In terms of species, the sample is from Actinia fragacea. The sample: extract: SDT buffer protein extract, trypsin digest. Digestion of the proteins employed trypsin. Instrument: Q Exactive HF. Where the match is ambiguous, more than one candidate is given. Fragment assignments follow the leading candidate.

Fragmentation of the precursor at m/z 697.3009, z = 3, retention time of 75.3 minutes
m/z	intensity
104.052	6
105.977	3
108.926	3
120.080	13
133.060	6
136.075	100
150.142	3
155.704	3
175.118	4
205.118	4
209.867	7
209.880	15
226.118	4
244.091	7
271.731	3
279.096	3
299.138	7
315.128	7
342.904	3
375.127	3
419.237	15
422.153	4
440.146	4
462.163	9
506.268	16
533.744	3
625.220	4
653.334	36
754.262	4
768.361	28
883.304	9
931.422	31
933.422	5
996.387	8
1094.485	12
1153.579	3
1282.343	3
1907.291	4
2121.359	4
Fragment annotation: 175.118: y1, 419.237: y3, 506.268: y4, 653.334: y5, 768.361: y6, 931.422: y7, 1094.485: y8, 244.091: b2, 315.128: b3, 462.163: b4, 625.220: b5, 754.262: b6, 883.304: b7, 996.387: b8, 279.096: int YD, 422.153: int YEE, 440.146: int M(ox)YE, 104.052: imm(M), 120.080: imm(F), 136.075: imm(Y)
Suggested sequence: DQAM(ox)YEELYYDFSPFR
How sure: 0.99
Modifications: oxidation on M4
Precursor error: +1.6 ppm
Intensity explained: 79%
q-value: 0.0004
Source protein: DELTA-actitoxin-Afr1c (A0A515MEN7)
Location: 129-144
Observed mass: 2088.881 Da
Cleavage: one end was not made by the enzyme